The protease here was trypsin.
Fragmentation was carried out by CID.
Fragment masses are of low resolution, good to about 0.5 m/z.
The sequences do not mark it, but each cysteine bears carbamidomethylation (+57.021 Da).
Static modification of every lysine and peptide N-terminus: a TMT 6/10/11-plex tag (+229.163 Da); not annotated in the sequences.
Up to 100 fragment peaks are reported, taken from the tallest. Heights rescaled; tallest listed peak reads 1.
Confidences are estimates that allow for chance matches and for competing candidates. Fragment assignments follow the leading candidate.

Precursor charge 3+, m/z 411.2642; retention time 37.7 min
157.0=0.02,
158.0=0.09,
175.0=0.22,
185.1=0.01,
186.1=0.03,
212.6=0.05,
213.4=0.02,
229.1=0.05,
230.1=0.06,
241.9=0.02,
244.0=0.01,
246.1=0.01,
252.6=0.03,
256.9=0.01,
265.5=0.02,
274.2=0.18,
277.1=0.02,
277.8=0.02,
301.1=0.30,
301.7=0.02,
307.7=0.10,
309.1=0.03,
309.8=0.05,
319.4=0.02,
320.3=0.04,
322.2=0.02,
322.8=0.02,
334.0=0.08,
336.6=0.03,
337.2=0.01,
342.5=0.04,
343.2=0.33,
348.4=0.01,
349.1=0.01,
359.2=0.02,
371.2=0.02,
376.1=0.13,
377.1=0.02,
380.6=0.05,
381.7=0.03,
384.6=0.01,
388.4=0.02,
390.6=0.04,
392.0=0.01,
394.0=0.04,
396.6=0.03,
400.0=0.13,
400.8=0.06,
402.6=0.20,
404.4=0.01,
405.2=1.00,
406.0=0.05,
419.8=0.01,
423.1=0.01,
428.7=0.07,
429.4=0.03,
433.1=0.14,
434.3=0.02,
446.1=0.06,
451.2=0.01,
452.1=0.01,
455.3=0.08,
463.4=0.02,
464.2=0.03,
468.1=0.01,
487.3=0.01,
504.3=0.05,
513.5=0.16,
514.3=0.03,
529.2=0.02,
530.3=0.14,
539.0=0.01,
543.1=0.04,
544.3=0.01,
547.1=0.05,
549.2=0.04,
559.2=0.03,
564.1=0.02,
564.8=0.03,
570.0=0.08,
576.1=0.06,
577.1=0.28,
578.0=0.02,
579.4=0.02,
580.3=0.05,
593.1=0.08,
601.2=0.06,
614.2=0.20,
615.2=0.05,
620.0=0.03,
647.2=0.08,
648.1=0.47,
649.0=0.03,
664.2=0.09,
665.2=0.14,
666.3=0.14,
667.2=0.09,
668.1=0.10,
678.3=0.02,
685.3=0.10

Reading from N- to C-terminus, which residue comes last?
Residue: lysine (K).

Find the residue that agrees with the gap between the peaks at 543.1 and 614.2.
Peak-to-peak difference 71.1; matches alanine (A), residue mass 71.0.

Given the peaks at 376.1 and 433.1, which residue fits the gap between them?
Gap of 57.0 observed, consistent with residue mass 57.0 for glycine (G).

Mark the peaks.
274.2 (y3^2+) | 307.7 (b4^2+) | 343.2 (b5^2+) | 376.1 (y1) | 377.1 (y1 isotope) | 400.0 (b6^2+) | 405.2 (precursor-H2O^3+) | 433.1 (y2) | 434.3 (y2 isotope) | 543.1 (b3) | 544.3 (b3 isotope) | 614.2 (b4) | 615.2 (b4 isotope) | 685.3 (b5)

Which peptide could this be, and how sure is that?
VTLAANGK
Confidence: probable

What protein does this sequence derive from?
Excitatory amino acid transporter 2 (Slc1a2, P43006), residues 550 to 557.

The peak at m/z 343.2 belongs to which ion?
m/z 343.2 corresponds to b5^2+, i.e. the first 5 residues (VTLAA), charge 2+.

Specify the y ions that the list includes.
y1, y2 and y3.